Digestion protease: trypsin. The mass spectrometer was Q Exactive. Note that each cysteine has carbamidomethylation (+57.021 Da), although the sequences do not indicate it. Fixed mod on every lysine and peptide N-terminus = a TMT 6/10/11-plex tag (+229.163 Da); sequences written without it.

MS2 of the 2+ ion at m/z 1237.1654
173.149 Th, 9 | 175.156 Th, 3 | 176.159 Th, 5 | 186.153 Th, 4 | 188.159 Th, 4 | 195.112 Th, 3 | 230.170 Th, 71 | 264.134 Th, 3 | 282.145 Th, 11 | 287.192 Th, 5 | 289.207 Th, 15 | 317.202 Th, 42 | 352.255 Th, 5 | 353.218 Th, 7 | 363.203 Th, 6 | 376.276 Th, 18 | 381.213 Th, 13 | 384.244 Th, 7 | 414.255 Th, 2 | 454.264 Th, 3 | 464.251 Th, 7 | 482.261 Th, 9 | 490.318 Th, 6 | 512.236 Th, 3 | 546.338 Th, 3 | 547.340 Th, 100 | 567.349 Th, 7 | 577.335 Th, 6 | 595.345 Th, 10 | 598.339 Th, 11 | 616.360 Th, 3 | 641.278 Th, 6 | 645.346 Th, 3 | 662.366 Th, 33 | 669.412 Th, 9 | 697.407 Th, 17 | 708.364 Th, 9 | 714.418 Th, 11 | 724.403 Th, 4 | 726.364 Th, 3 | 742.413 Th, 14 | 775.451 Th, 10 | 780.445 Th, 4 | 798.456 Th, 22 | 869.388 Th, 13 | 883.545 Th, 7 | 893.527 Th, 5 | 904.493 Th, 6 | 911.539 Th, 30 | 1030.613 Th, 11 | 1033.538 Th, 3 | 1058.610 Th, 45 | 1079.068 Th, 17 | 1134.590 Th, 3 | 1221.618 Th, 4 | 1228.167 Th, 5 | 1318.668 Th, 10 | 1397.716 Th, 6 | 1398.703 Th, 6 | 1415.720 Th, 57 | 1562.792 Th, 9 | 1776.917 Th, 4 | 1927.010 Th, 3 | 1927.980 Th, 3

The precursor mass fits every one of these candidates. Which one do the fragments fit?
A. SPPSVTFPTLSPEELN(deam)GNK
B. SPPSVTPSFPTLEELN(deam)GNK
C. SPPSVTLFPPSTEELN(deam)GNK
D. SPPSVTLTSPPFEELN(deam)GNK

Answer: C

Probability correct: 0.99
Assignments:
195.11  int PP
230.17  cleaved tag
264.13  int PPS-H2O
282.15  int PPS
289.21  a1
317.20  b1
376.28  y1
381.21  int PPSV
414.26  b2
482.26  int PPSVT
490.32  y2
512.24  int PPSTE
547.34  y3
595.35  int PPSVTL
598.34  b4
641.28  int PPSTEE
645.35  y4-NH3
662.37  y4
669.41  a5
697.41  b5
708.36  y11^2
775.45  y5
780.45  b6-H2O
798.46  b6
883.55  a7
893.53  b7-H2O
904.49  y6
911.54  b7
1030.61  a8
1033.54  y7
1058.61  b8
1079.07  y18^2
1134.59  y8
1221.62  y9
1228.17  prec-H2O^2
1318.67  y10
1397.72  y11-H2O
1398.70  y11-NH3
1415.72  y11
1562.79  y12
1776.92  y14